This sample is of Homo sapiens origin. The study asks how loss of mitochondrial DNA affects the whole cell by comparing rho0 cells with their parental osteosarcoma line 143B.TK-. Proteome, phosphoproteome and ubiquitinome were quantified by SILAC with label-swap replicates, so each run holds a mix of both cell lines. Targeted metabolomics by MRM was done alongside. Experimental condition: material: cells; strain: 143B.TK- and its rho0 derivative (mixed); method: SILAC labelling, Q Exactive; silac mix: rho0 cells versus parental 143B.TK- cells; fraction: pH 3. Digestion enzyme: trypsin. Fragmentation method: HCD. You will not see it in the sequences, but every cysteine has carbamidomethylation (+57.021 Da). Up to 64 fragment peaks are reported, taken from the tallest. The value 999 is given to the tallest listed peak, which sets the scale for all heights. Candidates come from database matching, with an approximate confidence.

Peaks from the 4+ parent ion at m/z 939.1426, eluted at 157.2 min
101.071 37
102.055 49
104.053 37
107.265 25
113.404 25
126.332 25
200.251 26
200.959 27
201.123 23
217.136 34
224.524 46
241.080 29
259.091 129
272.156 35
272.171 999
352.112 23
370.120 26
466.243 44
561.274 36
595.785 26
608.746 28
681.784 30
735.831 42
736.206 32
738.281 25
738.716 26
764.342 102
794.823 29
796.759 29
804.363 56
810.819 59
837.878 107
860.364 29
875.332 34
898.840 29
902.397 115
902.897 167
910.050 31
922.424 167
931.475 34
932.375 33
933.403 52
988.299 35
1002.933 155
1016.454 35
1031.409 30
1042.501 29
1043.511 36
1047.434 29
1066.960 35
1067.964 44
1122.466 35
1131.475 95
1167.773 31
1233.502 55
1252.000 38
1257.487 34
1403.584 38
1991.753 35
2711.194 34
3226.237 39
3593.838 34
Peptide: SSVMRENENGEEEEEEAEFGEEDLFHQQGDPR as its M+1 isotope
Confidence: probable, 90%
Chemical formula: C153H226N44O65S; Bond coverage: 14 of 31; Organism: Homo sapiens; Neutral mass: 3752.541 Da (M+1 peak); Order taken from the database: S1-R5, E6-N7, G10-E11, E16-A17, E21-D30, P31-R32
Fragment annotation:
272.171,y2+
902.897,y15++ 13C
259.091,int(EE)
902.397,y15++
837.878,y14++
764.342,y13++
1131.475,y19++
810.819,b14++
804.363,b7+
1233.502,b11+
933.403,b8+
102.055,immonium E
735.831,y12++
1252.000,y21-NH3++
104.053,immonium M
101.071,immonium Q
561.274,b5+
1066.960,y18++
1122.466,y19-H2O++
875.332,b15++
1031.409,b18-NH3++
681.784,b12++
1047.434,b9+
241.080,int(EE-H2O)
608.746,b11-NH3++